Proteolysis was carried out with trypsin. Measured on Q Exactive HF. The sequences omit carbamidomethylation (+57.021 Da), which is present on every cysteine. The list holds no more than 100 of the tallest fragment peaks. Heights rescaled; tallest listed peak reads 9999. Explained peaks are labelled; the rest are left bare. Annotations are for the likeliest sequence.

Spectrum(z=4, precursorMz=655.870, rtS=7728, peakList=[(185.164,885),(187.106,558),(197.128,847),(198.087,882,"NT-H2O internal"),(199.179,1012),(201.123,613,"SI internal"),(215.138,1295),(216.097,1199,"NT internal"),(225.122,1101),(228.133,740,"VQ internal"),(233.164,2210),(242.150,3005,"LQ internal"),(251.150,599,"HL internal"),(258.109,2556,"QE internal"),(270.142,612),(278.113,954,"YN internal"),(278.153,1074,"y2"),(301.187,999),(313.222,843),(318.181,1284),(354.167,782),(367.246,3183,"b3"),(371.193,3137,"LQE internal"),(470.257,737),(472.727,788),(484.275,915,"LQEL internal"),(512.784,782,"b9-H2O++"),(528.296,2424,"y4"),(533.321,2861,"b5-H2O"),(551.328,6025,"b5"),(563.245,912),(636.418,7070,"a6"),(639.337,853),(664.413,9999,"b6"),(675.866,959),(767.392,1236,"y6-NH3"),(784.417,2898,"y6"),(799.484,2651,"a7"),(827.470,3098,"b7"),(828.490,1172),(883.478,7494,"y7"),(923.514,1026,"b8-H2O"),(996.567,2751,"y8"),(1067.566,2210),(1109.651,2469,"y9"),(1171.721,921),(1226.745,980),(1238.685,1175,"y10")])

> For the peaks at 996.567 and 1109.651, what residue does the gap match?
Gap of 113.084 observed, consistent with residue mass 113.084 for leucine or isoleucine (L/I).

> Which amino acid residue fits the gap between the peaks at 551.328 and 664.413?
gap=113.085; residue=leucine or isoleucine (L/I); residue mass=113.084

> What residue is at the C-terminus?
Residue: lysine (K).

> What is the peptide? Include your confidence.
RPIPSIYNTVLQELIVQQHLMK (prob. 99%)

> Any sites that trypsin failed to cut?
No missed cleavages.